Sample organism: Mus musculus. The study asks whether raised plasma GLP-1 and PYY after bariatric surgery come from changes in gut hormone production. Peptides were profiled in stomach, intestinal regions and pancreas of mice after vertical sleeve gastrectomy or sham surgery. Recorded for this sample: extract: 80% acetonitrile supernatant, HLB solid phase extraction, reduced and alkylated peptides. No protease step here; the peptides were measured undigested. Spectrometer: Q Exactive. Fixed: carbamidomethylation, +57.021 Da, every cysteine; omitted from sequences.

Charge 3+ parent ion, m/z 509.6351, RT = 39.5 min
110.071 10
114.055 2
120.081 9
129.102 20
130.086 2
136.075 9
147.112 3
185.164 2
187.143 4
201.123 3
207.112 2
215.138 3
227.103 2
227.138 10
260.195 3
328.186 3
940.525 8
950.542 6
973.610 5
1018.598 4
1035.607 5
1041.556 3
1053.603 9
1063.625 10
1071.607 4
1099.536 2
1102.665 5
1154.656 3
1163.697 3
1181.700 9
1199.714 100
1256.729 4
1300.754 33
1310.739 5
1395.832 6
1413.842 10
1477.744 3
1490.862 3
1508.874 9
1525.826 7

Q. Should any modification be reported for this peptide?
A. Yes, this peptide has acetylation on the N-terminus.

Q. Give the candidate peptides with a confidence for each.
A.
* [+42.0106]-ALTPELSRQTKLK (prob. 99%)

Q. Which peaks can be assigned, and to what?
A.
147.11,y1
260.20,y2
973.61,y8
1102.67,y9
1199.71,y10
1300.75,y11
1413.84,y12
114.06,b1
227.14,b2
328.19,b3
129.10,y1-H2O
130.09,y1-NH3
1181.70,y10-H2O
1395.83,y12-H2O
187.14,LT-CO internal
201.12,LS internal
215.14,LT internal
227.10,PE internal